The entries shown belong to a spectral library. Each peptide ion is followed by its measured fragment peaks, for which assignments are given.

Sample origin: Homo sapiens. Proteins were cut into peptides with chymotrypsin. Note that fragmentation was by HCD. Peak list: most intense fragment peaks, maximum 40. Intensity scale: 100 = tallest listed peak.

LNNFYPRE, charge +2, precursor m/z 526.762
110.07	30	?
120.08	17	immonium F
129.10	14	?
136.08	22	immonium Y
159.11	21	?
178.32	15	?
178.32	10	?
182.08	15	?
183.11	24	?
187.11	10	?
200.14	10	a2
211.11	21	b2-NH3
213.12	14	?
215.14	13	?
221.13	19	?
228.13	45	b2
229.09	10	internal-NN
234.12	8	?
254.16	8	internal-PR
269.11	14	?
313.12	14	?
319.14	12	?
342.18	15	b3
343.20	9	?
384.19	19	y3-NH3
401.21	92	y3
427.20	17	?
510.74	10	?
511.24	12	?
564.28	82	y4
576.26	9	?
576.76	15	?
590.26	13	?
711.35	61	y5
808.36	13	y6-NH3
825.39	100	y6
905.38	12	?
922.40	21	y7-NH3
939.43	41	y7
950.40	18	?
Estimated probability: 99%